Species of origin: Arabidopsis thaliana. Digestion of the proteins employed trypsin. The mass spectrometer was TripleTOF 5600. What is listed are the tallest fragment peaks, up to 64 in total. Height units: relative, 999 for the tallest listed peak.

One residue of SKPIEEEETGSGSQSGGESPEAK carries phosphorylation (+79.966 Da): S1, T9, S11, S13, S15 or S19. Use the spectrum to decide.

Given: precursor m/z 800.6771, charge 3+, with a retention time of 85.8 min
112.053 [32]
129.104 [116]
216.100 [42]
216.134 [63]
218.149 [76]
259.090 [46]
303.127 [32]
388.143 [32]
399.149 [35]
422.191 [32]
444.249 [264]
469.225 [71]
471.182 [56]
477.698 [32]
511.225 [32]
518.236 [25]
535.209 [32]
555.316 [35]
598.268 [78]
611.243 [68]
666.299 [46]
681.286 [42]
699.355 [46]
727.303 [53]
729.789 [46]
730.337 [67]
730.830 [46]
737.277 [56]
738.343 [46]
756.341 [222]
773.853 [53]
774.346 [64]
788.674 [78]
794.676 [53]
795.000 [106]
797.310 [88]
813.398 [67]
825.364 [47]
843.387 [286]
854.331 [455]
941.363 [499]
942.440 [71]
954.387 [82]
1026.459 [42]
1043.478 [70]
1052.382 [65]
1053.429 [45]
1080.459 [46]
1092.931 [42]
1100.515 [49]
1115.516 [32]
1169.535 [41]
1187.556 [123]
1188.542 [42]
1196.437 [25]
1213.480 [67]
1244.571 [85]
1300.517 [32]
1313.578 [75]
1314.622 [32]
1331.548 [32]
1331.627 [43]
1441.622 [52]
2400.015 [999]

S19 bears the modification, and the peptide is SKPIEEEETGSGSQSGGES(ph)PEAK. The fragment evidence, y_5 at 611.243, y_7 at 797.310 and y_8 at 854.331, agrees with S19 but not with S15. S19, not S13, is consistent with y_7 at 797.310, y_8 at 854.331 and y_9 at 941.363. Looking at y_8 at 854.331, y_9 at 941.363 and b_11 at 1187.556, the match is with S19, not with S11.

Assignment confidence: very high, 99%
Peaks accounted for:
218.149  y_2
444.249  y_4
611.243  y_5
797.310  y_7
854.331  y_8
941.363  y_9
471.182  y_9^2+
535.209  y_10^2+
1213.480  y_12
1300.517  y_13
729.789  y_15^2+
1092.931  y_21^2+
216.134  b_2
555.316  b_5
813.398  b_7
942.440  b_8
1043.478  b_9
1100.515  b_10
1187.556  b_11
1244.571  b_12
666.299  b_13^2+
730.337  b_14^2+
773.853  b_15^2+
129.104  y_1-18
756.341  y_8-98
843.387  y_9-98
422.191  y_9-98^2+
1052.382  y_10-17
1115.516  y_12-98
1196.437  y_12-17
1026.459  b_9-17
1169.535  b_11-18
1313.578  b_13-18
1441.622  b_14-18
794.676  precursor-18^3+
795.000  precursor-17^3+
2400.015  precursor
216.100  SQ internal